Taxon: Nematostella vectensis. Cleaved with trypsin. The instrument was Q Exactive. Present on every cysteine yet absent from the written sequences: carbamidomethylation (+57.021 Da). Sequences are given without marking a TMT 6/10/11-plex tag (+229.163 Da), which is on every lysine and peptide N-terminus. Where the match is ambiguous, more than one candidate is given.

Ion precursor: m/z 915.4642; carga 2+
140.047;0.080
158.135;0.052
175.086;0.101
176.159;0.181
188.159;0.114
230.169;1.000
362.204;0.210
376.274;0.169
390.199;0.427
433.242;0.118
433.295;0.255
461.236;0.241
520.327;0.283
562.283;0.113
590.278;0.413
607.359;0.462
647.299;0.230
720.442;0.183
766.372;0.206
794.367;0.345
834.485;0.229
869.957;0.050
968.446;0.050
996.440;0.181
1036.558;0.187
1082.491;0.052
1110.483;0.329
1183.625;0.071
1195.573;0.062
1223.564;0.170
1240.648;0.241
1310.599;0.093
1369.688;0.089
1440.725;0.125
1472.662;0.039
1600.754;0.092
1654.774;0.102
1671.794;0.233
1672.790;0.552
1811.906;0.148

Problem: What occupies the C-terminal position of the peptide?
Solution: Lysine [K].

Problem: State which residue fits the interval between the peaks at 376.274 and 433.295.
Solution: Difference 57.021, in line with glycine (G) (residue mass 57.021).

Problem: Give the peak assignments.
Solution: 376.27: y1; 433.30: y2; 520.33: y3; 607.36: y4; 720.44: y5; 834.49: y6; 1036.56: y7; 1183.63: y8; 1240.65: y9; 1369.69: y10; 1440.73: y11; 390.20: b1; 461.24: b2; 590.28: b3; 647.30: b4; 794.37: b5; 996.44: b6; 1110.48: b7; 1223.56: b8; 1310.60: b9; 362.20: a1; 433.24: a2; 562.28: a3; 766.37: a5; 968.45: a6; 1082.49: a7; 1195.57: a8; 230.17: tag ion

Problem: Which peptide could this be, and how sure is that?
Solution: CAEGFW(+15.99)NLSSGK
Reliability: 0.90

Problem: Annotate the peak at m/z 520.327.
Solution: m/z 520.327 represents y3, namely the last 3 residues (SGK), charge 1+.

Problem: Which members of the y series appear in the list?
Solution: y1, y2, y3, y4, y5, y6, y7, y8, y9, y10 and y11.

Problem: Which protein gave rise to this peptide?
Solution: Laminin subunit beta-1 (NEMVEDRAFT_v1g187372, A7S9X8), residues 1049 to 1060.